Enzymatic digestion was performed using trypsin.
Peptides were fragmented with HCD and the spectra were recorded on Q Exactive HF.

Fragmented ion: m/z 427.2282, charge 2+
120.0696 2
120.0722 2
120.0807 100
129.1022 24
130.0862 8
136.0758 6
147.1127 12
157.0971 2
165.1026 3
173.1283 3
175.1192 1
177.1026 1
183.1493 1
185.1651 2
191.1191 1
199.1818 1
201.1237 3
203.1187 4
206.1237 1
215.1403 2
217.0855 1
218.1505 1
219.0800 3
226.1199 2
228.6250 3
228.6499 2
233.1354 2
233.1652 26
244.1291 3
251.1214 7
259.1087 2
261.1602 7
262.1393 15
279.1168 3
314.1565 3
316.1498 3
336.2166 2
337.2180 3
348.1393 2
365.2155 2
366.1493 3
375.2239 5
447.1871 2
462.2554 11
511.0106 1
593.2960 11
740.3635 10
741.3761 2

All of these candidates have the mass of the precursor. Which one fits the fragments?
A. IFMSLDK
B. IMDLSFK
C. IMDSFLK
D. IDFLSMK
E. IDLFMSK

A fits best.

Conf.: confident
Ion assignments: 120.0807 (imm F) | 129.1022 (y(1)-H2O) | 130.0862 (y(1)-NH3) | 147.1127 (y(1)) | 173.1283 (int SL-CO) | 201.1237 (int SL) | 219.0800 (int MS) | 233.1652 (a(2)) | 244.1291 (y(2)-H2O) | 251.1214 (int FM-CO) | 261.1602 (b(2)) | 262.1393 (y(2)) | 279.1168 (int FM) | 316.1498 (int SLD) | 348.1393 (int FMS-H2O) | 366.1493 (int FMS) | 375.2239 (y(3)) | 447.1871 (int MSLD) | 462.2554 (y(4)) | 593.2960 (y(5)) | 740.3635 (y(6))